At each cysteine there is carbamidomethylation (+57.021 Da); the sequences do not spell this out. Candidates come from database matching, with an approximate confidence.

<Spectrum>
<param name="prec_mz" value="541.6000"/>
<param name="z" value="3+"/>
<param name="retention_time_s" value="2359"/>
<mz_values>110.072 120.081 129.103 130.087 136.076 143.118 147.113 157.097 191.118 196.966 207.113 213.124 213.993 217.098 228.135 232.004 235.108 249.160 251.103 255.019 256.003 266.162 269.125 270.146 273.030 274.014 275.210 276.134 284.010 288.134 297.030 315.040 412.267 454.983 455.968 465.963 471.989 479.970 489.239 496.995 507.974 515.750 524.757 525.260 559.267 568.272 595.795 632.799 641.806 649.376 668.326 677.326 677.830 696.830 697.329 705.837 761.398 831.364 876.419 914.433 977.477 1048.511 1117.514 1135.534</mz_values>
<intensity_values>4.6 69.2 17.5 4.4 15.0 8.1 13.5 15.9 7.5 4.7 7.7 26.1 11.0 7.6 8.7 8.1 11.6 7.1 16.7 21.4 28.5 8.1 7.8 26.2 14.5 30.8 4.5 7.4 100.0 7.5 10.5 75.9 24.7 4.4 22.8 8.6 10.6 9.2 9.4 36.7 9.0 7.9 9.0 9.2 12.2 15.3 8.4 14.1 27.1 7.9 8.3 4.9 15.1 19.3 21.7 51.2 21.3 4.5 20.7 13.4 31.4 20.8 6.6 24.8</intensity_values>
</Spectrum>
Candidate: (ac)-AVGAFSATDSFDHKK - confident
Calculated mass: 1621.7736 Da
Species: Homo sapiens
Peak labels:
F immonium 120.08
y13++ 705.84
y8 977.48
y11++ 641.81
b3 270.15
b2 213.12
y10 1135.53
y3 412.27
y13-NH3++ 697.33
y6 761.40
y9 1048.51
y7 876.42
y13-H2O++ 696.83
y1-H2O 129.10
internal VG 157.10
y10++ 568.27
y11-H2O++ 632.80
y1 147.11
y10-H2O++ 559.27
internal FS 235.11
y8++ 489.24
y9++ isotope 525.26
y9++ 524.76
internal VGA 228.14
y12-H2O++ 668.33
internal HK 266.16
y9-H2O++ 515.75
internal FS-CO 207.11
internal FS-H2O 217.10
internal GAF 276.13
y10-H2O 1117.51
y12++ 677.33
H immonium 110.07
y2 275.21
y1-NH3 130.09

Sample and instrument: The sample material stems from Homo sapiens. Proteolysis: trypsin. Fragmentation by HCD.